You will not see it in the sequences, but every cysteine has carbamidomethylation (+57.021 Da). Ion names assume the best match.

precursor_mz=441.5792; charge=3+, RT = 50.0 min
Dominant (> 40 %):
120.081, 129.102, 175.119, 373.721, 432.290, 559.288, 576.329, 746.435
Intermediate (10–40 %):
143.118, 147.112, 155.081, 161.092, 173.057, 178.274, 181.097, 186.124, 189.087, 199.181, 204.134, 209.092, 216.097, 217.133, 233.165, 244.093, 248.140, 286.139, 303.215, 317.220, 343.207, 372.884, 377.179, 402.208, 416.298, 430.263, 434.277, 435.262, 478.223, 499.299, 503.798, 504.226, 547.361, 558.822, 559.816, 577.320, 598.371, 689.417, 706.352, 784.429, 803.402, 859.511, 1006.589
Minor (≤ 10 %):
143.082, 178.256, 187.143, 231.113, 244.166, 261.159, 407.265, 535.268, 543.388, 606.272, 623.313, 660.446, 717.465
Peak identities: y1 +R 175.119; y2 +K 303.215; y3 +I 416.298; y4 +C 576.329; y5 +I 689.417; y6 +G 746.435; y6^2 373.721; y7 +L 859.511; y7^2 430.263; y8 +F 1006.589; y8^2 503.798; b2 +TS 189.087; b5-18 559.288; a2 161.092; internal SQ 216.097; internal FL-28 233.165; internal FL 261.159; immonium F 120.081
Peptide call: TSQFLGICIKR
Conf.: 0.99
Mods: only the fixed ones | Monoisotopic mass: 1321.7176 Da | Precursor error: -1.4 ppm | Matched intensity: 46% | Backbone bonds with an ion: 9 of 10 | Species: Mus musculus | Residues the ladder does not order: T1-S2

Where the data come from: Organism: Mus musculus. The study profiles the protein composition of 80S monosomes purified from nine adult mouse tissues to look for tissue-specific ribosome heterogeneity. It also profiles testes at 1, 2, 3 and 4 weeks after birth to follow ribosome composition during testis development. Sample conditions: material: liver; time: adult; extract: 80S ribosome (monosome) proteins. Protease for the digest: trypsin. The measurements used Orbitrap Fusion Lumos as the mass spectrometer and HCD for fragmentation.